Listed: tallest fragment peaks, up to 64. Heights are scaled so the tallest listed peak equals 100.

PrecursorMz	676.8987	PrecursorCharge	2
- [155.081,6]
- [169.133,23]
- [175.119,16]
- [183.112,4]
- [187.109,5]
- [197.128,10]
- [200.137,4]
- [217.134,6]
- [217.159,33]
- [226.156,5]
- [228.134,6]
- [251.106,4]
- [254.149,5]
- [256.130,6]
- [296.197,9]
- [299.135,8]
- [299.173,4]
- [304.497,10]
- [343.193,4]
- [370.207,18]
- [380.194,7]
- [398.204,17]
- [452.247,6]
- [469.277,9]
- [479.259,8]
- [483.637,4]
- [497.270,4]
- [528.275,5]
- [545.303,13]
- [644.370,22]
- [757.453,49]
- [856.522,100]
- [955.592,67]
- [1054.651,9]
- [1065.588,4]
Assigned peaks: y1 +R (175.119), y4 +QLE (545.303), y5 +V (644.370), y6 +L (757.453), y7 +V (856.522), y8 +V (955.592), y9 +V (1054.651), b4 (299.135), b5 +V (398.204), b6 +V (497.270), y4-NH3 (528.275), b5-H2O (380.194), b6-H2O (479.259), a5 (370.207), a6 (469.277), int GP (155.081), int PV-CO (169.133), int PV (197.128), int VQ-CO (200.137), int VQ (228.134), int GPV (254.149), int PVV (296.197)
Best candidate: SGGPVVVLVQLER
Est. probability: 0.99
Modified residues: none
Formula: C60H105N17O18
Mass error: +0.4 ppm
Matched intensity: 81%
Cleavages seen: 7 of 12
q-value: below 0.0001
Order not fixed by the main ion series: S1-P4, Q10-E12

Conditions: Sample source (organism): Homo sapiens. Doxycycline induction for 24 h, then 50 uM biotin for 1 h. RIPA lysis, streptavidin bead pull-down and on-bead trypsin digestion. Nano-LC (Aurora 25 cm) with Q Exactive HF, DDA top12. Recorded for this sample: material: cells; extract: streptavidin pull-down of biotinylated proteins. The enzyme used for digestion was trypsin. Spectra were acquired on Q Exactive HF. Fragments with a clear isotope pattern were recalculated as singly charged ions.